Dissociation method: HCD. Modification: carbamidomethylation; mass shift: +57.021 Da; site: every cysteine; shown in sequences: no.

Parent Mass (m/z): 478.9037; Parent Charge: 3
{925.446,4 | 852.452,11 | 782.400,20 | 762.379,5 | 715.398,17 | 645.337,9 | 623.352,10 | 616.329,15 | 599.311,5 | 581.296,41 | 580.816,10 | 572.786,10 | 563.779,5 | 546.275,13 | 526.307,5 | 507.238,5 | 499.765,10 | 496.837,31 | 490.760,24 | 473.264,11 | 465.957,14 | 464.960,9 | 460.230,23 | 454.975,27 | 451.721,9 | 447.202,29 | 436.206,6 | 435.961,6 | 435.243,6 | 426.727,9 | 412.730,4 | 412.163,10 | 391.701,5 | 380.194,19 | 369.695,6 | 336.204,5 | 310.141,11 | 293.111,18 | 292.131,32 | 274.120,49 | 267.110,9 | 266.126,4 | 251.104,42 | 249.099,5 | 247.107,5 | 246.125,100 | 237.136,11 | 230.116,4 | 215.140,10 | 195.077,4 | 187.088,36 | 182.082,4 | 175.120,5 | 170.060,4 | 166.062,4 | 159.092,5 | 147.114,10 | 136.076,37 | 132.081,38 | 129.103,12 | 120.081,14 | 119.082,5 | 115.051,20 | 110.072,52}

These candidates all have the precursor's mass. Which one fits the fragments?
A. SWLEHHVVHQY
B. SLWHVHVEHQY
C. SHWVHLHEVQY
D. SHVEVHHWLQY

A fits best. Ion matches (b and y): 10 for A, 3 for B, 3 for C and 2 for D.

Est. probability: 0.99
Ions assigned: 182.082 = y1, 310.141 = y2, 447.202 = y3, 546.275 = y4, 645.337 = y5, 782.400 = y6, 391.701 = y6(2+), 460.230 = y7(2+), 581.296 = y9(2+), 274.120 = b2, 292.131 = y2-H2O, 293.111 = y2-NH3, 451.721 = y7-NH3(2+), 572.786 = y9-NH3(2+), 246.125 = a2, 237.136 = int(HV), 249.099 = int(EH-H2O), 266.126 = int(HQ), 267.110 = int(EH), 336.204 = int(HVV), 380.194 = int(LEH), 473.264 = int(HHVV), 110.072 = imm(H), 136.076 = imm(Y), 159.092 = imm(W)